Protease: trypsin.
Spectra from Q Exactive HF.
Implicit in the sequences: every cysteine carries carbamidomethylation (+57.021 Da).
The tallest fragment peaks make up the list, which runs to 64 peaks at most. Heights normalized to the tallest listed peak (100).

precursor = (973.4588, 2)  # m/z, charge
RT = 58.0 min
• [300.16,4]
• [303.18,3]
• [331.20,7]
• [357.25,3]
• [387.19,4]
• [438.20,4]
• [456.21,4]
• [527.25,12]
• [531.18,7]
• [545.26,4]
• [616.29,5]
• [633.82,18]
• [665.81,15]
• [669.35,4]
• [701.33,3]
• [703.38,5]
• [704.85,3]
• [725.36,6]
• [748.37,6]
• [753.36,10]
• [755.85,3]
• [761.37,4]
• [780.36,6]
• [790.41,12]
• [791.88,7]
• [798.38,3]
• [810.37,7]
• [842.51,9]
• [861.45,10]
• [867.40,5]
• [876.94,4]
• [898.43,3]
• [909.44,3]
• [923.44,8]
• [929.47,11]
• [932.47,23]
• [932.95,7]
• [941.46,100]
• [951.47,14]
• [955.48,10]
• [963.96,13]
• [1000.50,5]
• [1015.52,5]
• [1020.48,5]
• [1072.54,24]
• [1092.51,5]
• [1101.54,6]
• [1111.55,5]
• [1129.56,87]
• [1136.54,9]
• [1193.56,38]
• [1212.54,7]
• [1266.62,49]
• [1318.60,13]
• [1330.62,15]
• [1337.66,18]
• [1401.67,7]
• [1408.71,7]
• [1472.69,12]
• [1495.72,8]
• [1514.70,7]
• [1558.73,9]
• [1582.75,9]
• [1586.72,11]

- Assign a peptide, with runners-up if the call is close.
  (ac)-SGLSSAAHGGM(ox)AASSLAEQR (firm, 99%)

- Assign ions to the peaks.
  * 300.16 = b3
* 303.18 = y2
* 387.19 = b4
* 456.21 = b5-H2O
* 527.25 = b6-H2O
* 545.26 = b6
* 616.29 = b7
* 633.82 = y13-CH4SO^2
* 665.81 = y13^2
* 701.33 = y14^2
* 703.38 = y6
* 725.36 = a8
* 748.37 = y16-CH4SO^2
* 753.36 = b8
* 780.36 = y16^2
* 790.41 = y7
* 810.37 = b9
* 861.45 = y8
* 867.40 = b10
* 932.47 = y9
* 941.46 = precursor-CH4SO^2
* 1015.52 = y10-CH4SO
* 1072.54 = y11-CH4SO
* 1092.51 = b13-CH4SO
* 1129.56 = y12-CH4SO
* 1136.54 = y11
* 1193.56 = y12
* 1266.62 = y13-CH4SO
* 1330.62 = y13
* 1337.66 = y14-CH4SO
* 1401.67 = y14
* 1472.69 = y15
* 1514.70 = b17
* 1582.75 = y17-CH4SO

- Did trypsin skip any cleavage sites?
  Missed sites: 0.

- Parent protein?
  Sjogren's syndrome/scleroderma autoantigen 1 (Autoantigen p27) protein (BN1205_063570, B9Q6X5, Toxoplasma gondii), residues 2 to 21.

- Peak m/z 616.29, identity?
  m/z 616.29 is labelled b7, which refers to the first 7 residues (SGLSSAA), charge 1+.

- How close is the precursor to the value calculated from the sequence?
  The theoretical m/z is 973.4553, which gives an error of +3.6 ppm.